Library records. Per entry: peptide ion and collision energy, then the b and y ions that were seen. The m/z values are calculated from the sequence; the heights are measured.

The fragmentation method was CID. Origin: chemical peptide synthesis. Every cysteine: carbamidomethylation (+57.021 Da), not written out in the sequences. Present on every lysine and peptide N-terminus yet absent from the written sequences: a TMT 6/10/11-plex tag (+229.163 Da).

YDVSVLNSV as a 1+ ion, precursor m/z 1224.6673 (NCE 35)
393.2336;5 (b1)
508.2605;53 (b2)
607.3289;31 (b3)
694.3609;55 (b4)
793.4293;81 (b5)
906.5134;100 (b6)
1020.5563;79 (b7)
1107.5884;53 (b8)

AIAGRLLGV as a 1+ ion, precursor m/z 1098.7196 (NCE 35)
414.2914;49 (b2)
485.3285;51 (b3)
542.3500;24 (b4)
557.3770;8 (y5)
614.3984;13 (y6)
685.4355;17 (y7)
698.4510;100 (b5)
798.5196;14 (y8)
811.5352;24 (b6)
924.6192;59 (b7)
981.6407;83 (b8)

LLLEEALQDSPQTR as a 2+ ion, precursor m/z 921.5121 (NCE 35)
343.2543;12 (b1)
456.3383;17 (b2)
501.2780;9 (y4)
569.4224;14 (b3)
588.3100;100 (y5)
698.4650;18 (b4)
703.3369;8 (y6)
827.5076;21 (b5)
831.3955;9 (y7)
898.5447;18 (b6)
944.4796;8 (y8)
1011.6288;15 (b7)
1015.5167;15 (y9)
1139.6874;10 (b8)
1144.5593;13 (y10)
1254.7142;69 (b9)
1273.6019;14 (y11)
1341.7463;9 (b10)
1386.6859;13 (y12)
1499.7700;12 (y13)
1566.8577;1 (b12)
1667.9053;2 (b13)

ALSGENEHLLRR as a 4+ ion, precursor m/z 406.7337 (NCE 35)
175.1190;4 (y1)
222.6557;1 (y3(2+))
232.1539;5 (y5(3+))
279.1977;3 (y4(2+))
301.2073;23 (b1)
313.1824;18 (y7(3+))
331.2201;3 (y2)
347.7272;14 (y5(2+))
356.1966;5 (y8(3+))
375.2037;38 (y9(3+))
412.2485;10 (y6(2+))
414.2914;39 (b2)
441.9091;4 (y11(3+))
444.3041;2 (y3)
469.2700;100 (y7(2+))
483.9386;6 (b11(3+))
501.3234;30 (b3)
533.7913;17 (y8(2+))
534.2696;15 (b8(2+))
557.3882;1 (y4)
558.3448;17 (b4)
562.3020;63 (y9(2+))
605.8180;18 (y10(2+))
687.3875;4 (b5)

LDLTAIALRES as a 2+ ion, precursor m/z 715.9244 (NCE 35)
343.2543;15 (b1)
344.7030;2 (y6(2+))
391.1936;3 (y3)
458.2812;98 (b2)
487.2875;1 (y9(2+))
504.2776;5 (y4)
571.3653;15 (b3)
575.3148;15 (y5)
598.8818;76 (b9(2+))
663.4031;73 (b10(2+))
672.4130;75 (b4)
688.3988;57 (y6)
743.4501;43 (b5)
759.4359;16 (y7)
856.5341;43 (b6)
860.4836;25 (y8)
927.5712;40 (b7)
973.5677;100 (y9)
1040.6553;13 (b8)
1088.5946;35 (y10)

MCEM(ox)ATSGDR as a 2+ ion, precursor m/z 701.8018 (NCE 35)
290.1459;1 (y2)
347.1674;6 (y3)
361.2107;33 (b1)
434.1994;16 (y4)
441.6847;3 (y8(2+))
521.2413;15 (b2)
535.2471;10 (y5)
606.2842;21 (y6)
650.2839;69 (b3)
753.3196;27 (y7)
797.3193;14 (b4)
868.3564;23 (b5)
882.3622;8 (y8)
969.4041;23 (b6)
1042.3928;28 (y9)
1056.4362;14 (b7)
1113.4576;5 (b8)
1228.4846;100 (b9)

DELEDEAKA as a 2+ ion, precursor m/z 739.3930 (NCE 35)
345.1971;24 (b1)
446.2347;10 (y6(2+))
447.3128;17 (y2)
474.2397;29 (b2)
502.7767;3 (y7(2+))
518.3500;33 (y3)
567.2980;4 (y8(2+))
587.3238;18 (b3)
647.3926;79 (y4)
694.8691;91 (b8(2+))
716.3664;54 (b4)
762.4195;27 (y5)
831.3934;100 (b5)
891.4621;18 (y6)
960.4359;28 (b6)
1004.5461;31 (y7)
1031.4730;13 (b7)
1133.5887;17 (y8)